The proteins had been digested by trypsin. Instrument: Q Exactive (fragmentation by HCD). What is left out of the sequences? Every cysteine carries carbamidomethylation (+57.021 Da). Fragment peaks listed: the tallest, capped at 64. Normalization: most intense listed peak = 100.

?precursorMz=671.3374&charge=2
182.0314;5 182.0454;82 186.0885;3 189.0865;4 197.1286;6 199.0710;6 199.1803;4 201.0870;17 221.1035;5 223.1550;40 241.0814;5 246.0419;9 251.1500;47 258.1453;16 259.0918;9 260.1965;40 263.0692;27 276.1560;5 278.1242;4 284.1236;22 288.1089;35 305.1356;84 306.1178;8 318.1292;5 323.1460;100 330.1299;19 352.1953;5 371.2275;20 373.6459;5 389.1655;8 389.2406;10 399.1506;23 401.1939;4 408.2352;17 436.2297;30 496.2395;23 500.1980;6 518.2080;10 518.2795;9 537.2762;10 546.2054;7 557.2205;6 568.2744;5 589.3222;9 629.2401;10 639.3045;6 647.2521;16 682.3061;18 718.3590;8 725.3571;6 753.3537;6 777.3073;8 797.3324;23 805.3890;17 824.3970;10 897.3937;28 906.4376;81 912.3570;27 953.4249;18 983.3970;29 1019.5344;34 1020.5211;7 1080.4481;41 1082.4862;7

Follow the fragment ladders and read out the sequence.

The precursor appears at m/z 671.3374 with charge 2+; its neutral mass is 1340.660 Da.

From the C-terminus, the y series, with water plus one proton (19.018) as its origin:
y2 260.1965: +241.1787 = a mass that would fit K + L/I
y3 389.2406: +129.0441 = E
y4 518.2795: +129.0389 = E
y5 589.3222: +71.0427 = A
y6 718.3590: +129.0368 = E
y7 805.3890: +87.0300 = S
y8 906.4376: +101.0486 = T
y9 1019.5344: +113.0968 = L/I
What remains between the final y ion and the whole peptide (MH+)? 322.13 = a gap, left open

b series, read from the N-terminus, starting from a proton (1.007):
b2 186.0885: +185.0812 = a mass that would fit A + N, or G + Q
b3 323.1460: +137.0575 = H
b4 436.2297: +113.0837 = L/I
b5 537.2762: +101.0465 = T
b7 753.3537: +216.0775 = a mass that would fit D + T, or E + S
b8 824.3970: +71.0433 = A
b9 953.4249: +129.0279 = E
b10 1082.4862: +129.0613 = E
Remaining mass between the last b ion and MH+ - H2O: 241.17 = a mass that would fit K + L/I

Result: {185.0812}HLTSEAEE{241.1787}, incomplete where a mass is shown. Read L as L or I.

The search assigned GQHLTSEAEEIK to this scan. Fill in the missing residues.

GQ weighs 185.080, for the gap of 185.0812.
IK weighs 241.179, for the gap of 241.1787.
Whole peptide: calculated 1340.657 Da, measured 1340.660.

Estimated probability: 99%
Identified fragments: b2 = 186.0885 | int(TS) = 189.0865 | int(EA) = 201.0870 | int(HL-CO) = 223.1550 | int(EE-H2O) = 241.0814 | int(HL) = 251.1500 | int(EE) = 259.0918 | y2 = 260.1965 | b3-H2O = 305.1356 | b3-NH3 = 306.1178 | int(TSE) = 318.1292 | b3 = 323.1460 | int(EAE) = 330.1299 | int(HLT) = 352.1953 | y3-H2O = 371.2275 | int(TSEA) = 389.1655 | y3 = 389.2406 | a4 = 408.2352 | b4 = 436.2297 | y4 = 518.2795 | b5 = 537.2762 | y5 = 589.3222 | y6 = 718.3590 | a7 = 725.3571 | b7 = 753.3537 | y7 = 805.3890 | b8 = 824.3970 | y8 = 906.4376 | b9 = 953.4249 | y9 = 1019.5344 | b10 = 1082.4862
Likely co-fragmented peptide: DM(ox)PADDGEGYEK [z=2] - b2 = 263.0692 | y2 = 276.1560 | y4 = 496.2395 | y6 = 682.3061 | y7 = 797.3324 | y8 = 912.3570 | y9 = 983.3970 | y10 = 1080.4481